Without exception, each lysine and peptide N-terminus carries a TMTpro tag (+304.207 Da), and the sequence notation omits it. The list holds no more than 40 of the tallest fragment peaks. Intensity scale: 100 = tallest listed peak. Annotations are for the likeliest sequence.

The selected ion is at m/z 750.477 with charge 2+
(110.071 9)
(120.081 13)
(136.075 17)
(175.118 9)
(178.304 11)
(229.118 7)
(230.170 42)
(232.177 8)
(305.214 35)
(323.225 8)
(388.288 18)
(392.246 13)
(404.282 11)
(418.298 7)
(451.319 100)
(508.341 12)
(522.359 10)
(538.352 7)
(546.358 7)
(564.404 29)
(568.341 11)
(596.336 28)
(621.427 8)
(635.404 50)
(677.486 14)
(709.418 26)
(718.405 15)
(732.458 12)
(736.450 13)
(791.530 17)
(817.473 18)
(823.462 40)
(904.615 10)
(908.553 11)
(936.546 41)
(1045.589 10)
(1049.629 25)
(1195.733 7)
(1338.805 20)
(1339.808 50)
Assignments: [(451.319, "y1 +K"), (564.404, "y2 +I"), (677.486, "y3 +L"), (791.530, "y4 +N"), (904.615, "y5 +L"), (392.246, "b1 +S"), (596.336, "b3 +GF"), (709.418, "b4 +L"), (823.462, "b5 +N"), (936.546, "b6 +L"), (1049.629, "b7 +I"), (568.341, "a3"), (908.553, "a6"), (120.081, "imm. F"), (305.214, "cleaved tag")]
Rank 1: SGFLNLIK [very strong]
Monoisotopic mass: 1498.9368 Da
Matched intensity: 52%
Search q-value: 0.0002
Source protein: F-actin-uncapping protein LRRC16A (Carmil1, Q6EDY6)
Protein positions: 1070-1077
Order not shown by the fragments: G2-F3

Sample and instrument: Sample origin: Mus musculus. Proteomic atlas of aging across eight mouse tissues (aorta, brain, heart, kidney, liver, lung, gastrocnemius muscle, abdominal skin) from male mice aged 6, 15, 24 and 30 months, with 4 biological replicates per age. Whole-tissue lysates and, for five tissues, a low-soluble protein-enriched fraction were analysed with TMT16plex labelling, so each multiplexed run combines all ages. Recorded for this sample: strain: C57BL/6J; genotype: wild type; mixed in run: ages 6, 15, 24 and 30 months. Proteolysis: trypsin. Acquisition instrument: Orbitrap Fusion Lumos.